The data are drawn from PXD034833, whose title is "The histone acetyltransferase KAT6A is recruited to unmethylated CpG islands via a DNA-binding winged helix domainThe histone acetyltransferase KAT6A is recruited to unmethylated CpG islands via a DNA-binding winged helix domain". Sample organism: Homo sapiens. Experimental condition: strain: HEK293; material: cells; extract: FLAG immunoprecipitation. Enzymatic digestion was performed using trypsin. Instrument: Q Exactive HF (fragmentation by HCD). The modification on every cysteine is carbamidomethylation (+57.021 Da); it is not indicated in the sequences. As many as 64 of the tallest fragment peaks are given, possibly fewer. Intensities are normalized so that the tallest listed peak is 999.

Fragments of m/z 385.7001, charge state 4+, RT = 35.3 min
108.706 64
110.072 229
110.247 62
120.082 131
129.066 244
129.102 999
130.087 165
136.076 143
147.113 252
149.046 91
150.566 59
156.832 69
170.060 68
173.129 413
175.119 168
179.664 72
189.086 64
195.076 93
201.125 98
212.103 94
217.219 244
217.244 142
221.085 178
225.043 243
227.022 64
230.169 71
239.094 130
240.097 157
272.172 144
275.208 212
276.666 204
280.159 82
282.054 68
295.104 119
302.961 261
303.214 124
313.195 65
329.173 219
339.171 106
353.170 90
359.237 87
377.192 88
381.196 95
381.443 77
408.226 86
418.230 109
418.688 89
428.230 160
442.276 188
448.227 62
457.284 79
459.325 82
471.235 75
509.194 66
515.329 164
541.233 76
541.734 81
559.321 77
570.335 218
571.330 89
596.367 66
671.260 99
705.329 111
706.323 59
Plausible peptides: {"(-17.03)-QQEKAHMMNAIKK": "very strong"}
Chemical formula: C65H110N20O19S2
Calculated monoisotopic mass: 1538.7698 Da
Explained intensity: 34%
Bond coverage: 6 of 12
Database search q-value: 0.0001
Organism: Homo sapiens
Fragment assignments: 147.113 [y1] | 275.208 [y2] | 459.325 [y4] | 230.169 [y4(2+)] | 418.230 [y7(2+)] | 240.097 [b2] | 705.329 [b6] | 353.170 [b6(2+)] | 418.688 [b7(2+)] | 541.233 [b9(2+)] | 129.102 [y1-H2O] | 130.087 [y1-NH3] | 212.103 [a2] | 381.196 [p-H2O(4+)] | 381.443 [p-NH3(4+)] | 110.072 [immonium H] | 541.734 [b9(2+)+i]